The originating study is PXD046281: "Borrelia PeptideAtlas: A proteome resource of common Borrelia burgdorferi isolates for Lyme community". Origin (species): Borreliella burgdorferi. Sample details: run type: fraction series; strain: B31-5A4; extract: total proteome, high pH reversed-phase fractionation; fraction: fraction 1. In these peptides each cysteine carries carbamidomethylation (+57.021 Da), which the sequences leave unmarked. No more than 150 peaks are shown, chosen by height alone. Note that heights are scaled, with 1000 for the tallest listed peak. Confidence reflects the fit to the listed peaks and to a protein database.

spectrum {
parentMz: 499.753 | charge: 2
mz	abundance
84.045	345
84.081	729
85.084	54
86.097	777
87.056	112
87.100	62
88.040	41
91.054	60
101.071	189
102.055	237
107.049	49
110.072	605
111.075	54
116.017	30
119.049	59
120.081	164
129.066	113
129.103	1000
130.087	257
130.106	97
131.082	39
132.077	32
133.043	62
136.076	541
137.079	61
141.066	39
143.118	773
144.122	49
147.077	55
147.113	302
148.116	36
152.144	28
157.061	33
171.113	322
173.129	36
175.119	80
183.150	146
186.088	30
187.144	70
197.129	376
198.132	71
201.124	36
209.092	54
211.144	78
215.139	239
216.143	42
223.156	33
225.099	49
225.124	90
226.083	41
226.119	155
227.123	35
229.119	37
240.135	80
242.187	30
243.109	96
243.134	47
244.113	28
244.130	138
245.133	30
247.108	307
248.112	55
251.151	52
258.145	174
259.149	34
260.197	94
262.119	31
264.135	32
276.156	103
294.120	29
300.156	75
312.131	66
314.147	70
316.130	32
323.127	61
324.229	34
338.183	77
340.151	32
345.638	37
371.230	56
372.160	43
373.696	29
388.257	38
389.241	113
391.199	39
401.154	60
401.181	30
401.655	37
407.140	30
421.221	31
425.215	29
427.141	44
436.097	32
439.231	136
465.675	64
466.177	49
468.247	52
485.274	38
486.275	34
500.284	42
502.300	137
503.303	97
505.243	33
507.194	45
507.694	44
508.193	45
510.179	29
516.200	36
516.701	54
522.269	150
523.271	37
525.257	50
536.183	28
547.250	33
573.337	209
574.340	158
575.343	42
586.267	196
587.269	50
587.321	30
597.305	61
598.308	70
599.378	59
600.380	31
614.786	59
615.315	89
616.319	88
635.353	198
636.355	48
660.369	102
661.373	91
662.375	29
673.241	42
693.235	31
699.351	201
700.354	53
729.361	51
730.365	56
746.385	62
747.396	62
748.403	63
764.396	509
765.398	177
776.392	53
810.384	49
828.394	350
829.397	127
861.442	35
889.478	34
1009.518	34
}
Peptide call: AVEIM(ox)TYR
Posterior probability: 99%
Modified residues: oxidation on M5; Bond coverage: 6 of 7; Precursor neutral mass: 997.491 Da
Identified fragments: E-H2O immonium (84.05); L/I immonium (86.10); L/I immonium iso1 (87.10); E immonium (102.06); Y immonium (136.08); Y immonium iso1 (137.08); a2 (143.12); a2 iso1 (144.12); b2 (171.11); y1 (175.12); b3 (300.16); y2 (338.18); y3-H2O (421.22); y3 (439.23); y4-CH4SO (522.27); y4-CH4SO iso1 (523.27); y4 (586.27); y4 iso1 (587.27); y5-CH4SO (635.35); y5-CH4SO iso1 (636.36); y5 (699.35); y5 iso1 (700.35); y6-CH4SO (764.40); y6-CH4SO iso1 (765.40); y6-H2O (810.38); y6 (828.39); y6 iso1 (829.40)